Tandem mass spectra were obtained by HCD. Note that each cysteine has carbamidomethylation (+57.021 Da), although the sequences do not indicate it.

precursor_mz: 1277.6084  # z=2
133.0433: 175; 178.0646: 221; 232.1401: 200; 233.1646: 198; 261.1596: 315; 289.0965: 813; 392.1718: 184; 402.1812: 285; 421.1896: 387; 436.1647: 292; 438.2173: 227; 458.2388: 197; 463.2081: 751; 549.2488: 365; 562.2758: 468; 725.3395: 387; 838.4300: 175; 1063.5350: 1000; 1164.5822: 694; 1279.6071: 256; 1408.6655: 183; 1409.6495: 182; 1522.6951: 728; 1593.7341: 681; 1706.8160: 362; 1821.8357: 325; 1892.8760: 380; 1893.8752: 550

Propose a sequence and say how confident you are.
1. LFCQIADLANEDTPQLYVACGR - confident

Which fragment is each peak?
1063.5350 [y9], 289.0965 [int CQ], 463.2081 [y4], 1522.6951 [y13], 1164.5822 [y10], 1593.7341 [y14], 1893.8752 [y17 M+1], 562.2758 [y5], 421.1896 [b3], 725.3395 [y6], 1892.8760 [y17], 549.2488 [b4], 1706.8160 [y15], 1821.8357 [y16], 261.1596 [b2], 436.1647 [int FCQ], 402.1812 [int CQI], 1279.6071 [y11], 232.1401 [y2], 233.1646 [a2], 392.1718 [y3], 133.0433 [Imm-C(cam)], 838.4300 [y7]

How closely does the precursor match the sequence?
The error is +1.2 ppm relative to the theoretical m/z of 1277.6069.

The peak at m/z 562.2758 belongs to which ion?
The peak at m/z 562.2758 belongs to y5, i.e. the last 5 residues (VACGR), charge 1+.

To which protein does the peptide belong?
Splicing factor 3B subunit 3 (SF3B3, Q15393), residues 408 to 429.

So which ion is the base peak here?
The ion observed at m/z 1063.5350 is y9. It represents the last 9 residues (PQLYVACGR), charge 1+.